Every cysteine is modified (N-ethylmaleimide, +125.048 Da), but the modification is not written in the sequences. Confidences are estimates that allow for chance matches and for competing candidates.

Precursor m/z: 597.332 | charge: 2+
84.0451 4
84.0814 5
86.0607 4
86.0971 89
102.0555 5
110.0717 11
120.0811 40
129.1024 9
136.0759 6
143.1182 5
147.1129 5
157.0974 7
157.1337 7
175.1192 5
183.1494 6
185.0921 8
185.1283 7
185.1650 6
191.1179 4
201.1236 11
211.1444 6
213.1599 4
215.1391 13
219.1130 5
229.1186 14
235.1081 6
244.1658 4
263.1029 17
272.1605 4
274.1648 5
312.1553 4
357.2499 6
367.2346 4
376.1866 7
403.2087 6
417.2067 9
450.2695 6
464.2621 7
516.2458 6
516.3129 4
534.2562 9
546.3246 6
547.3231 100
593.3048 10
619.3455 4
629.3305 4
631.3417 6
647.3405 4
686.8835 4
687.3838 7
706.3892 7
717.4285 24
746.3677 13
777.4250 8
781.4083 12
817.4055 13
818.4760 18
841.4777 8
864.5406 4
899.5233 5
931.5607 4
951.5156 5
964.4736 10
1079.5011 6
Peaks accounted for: [(185.1283, "y1"), (450.2695, "y4"), (547.3231, "y5"), (274.1648, "y5^2+"), (717.4285, "y7"), (818.4760, "y8"), (931.5607, "y9"), (263.1029, "b2"), (376.1866, "b3"), (534.2562, "b5"), (647.3405, "b6"), (516.2458, "b5-18"), (629.3305, "b6-18"), (235.1081, "a2"), (619.3455, "a6"), (183.1494, "int. IP-28"), (201.1236, "int. DL-28"), (211.1444, "int. IP"), (215.1391, "int. LT"), (229.1186, "int. DL"), (272.1605, "int. LTG"), (86.0971, "imm. L/I"), (120.0811, "imm. F")]
Candidate: FDLTGIPPAPR[+10.0083]
Est. probability: 99%
Calculated mass: 1192.6480 Da
Matched intensity: 60%
Residues whose order the peaks leave open: F1-D2, P8-P10

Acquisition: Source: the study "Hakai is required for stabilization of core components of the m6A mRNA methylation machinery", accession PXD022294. Organism of origin: Drosophila melanogaster. Recorded for this sample: strain: S2R+; material: cells; silac mix: Hakai knockdown (heavy) vs lacZ control knockdown (light), forward. The proteins underwent trypsin digestion. Fragmentation by HCD; spectra measured on Q Exactive Plus.